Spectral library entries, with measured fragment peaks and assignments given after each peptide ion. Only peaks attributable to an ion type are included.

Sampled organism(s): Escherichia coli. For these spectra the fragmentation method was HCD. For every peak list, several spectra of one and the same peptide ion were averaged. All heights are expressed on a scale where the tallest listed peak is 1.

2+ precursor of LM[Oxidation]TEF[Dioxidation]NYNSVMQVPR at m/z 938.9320
[136.08,0.24] = immonium Y
[158.09,0.10] = y1-17
[175.12,0.58] = y1
[197.13,0.27] = b2-64
[203.10,0.16] = internal TE-28
[213.09,0.14] = internal TE-18
[231.10,0.39] = internal TE
[255.14,0.22] = y2-17
[261.13,0.24] = b2
[272.17,1.00] = y2
[298.18,0.10] = b3-64
[362.17,0.10] = b3
[371.24,0.23] = y3
[499.30,0.14] = y4
[630.34,0.15] = y5
[816.44,0.10] = y7
[930.48,0.20] = y8
[1207.58,0.09] = y10
Confidence: confident

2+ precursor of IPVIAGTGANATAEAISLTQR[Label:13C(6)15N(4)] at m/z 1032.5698
[101.07,0.19] = immonium Q
[183.15,0.40] = a2
[211.14,0.84] = b2
[310.21,1.00] = b3
[311.21,0.18] = b3+i
[381.25,0.25] = internal PVIA
[395.30,0.16] = a4
[423.30,0.14] = b4
[614.35,0.24] = y5
[798.47,0.25] = y7
[927.51,0.14] = y8
[981.52,0.14] = y9-17
[998.55,0.17] = y9
[1099.59,0.18] = y10
[1170.63,0.16] = y11
[1284.67,0.16] = y12
[1412.73,0.21] = y14
[1570.80,0.26] = y16
[1641.84,0.21] = y17
Confidence: confident

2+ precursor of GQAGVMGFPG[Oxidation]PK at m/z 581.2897
[120.08,0.20] = immonium F
[129.10,0.56] = y1-18
[147.11,0.18] = y1
[169.06,0.38] = b2-17
[186.09,0.75] = b2
[228.13,0.14] = internal AGV
[244.17,0.27] = y2
[414.24,1.00] = y4
[749.37,0.50] = y7
[905.45,0.24] = y9
[976.50,0.32] = y10
[977.49,0.16] = y10+i
Confidence: confident